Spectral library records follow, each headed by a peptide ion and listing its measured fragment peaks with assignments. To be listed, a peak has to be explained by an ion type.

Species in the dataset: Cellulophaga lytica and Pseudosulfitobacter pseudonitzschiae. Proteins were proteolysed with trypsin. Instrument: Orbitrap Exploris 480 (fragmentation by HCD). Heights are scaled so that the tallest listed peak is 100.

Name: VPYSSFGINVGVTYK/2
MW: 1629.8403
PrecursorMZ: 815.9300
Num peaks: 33
120.081 12 imm F
129.102 23 y1-H2O
136.076 48 imm Y
147.113 20 y1
169.134 35 a2
197.129 44 b2
233.129 42 internal PY-CO
261.123 33 internal PY
310.176 22 y2
330.146 10 internal PYS-H2O
348.156 28 internal PYS
360.192 12 b3
411.224 38 y3
435.189 12 internal PYSS
447.224 16 b4
516.245 12 b5-H2O
534.260 7 b5
567.315 40 y5
582.255 8 internal PYSSF
666.384 20 y6
757.394 19 y14-H2O(2+)
757.887 9 y14-NH3(2+)
766.394 98 y14(2+)
780.427 45 y7
851.426 9 b8
893.507 14 y8
950.532 78 y9
965.468 16 b9
1097.595 44 y10
1121.569 9 b11
1184.635 51 y11
1271.665 100 y12
1434.728 53 y13
Estimated confidence: 99%

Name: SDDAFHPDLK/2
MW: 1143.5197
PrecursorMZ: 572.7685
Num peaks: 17
110.071 64 imm H
129.102 66 y1-H2O
130.087 28 y1-NH3
147.113 53 y1
175.072 22 a2
203.066 34 b2
260.197 100 y2
318.094 55 b3
389.131 26 b4
472.278 99 y4
609.337 35 y5
645.259 32 a6
673.260 36 b6
756.407 25 y6
827.439 22 y7
885.338 56 b8
942.472 37 y8
Estimated confidence: 99%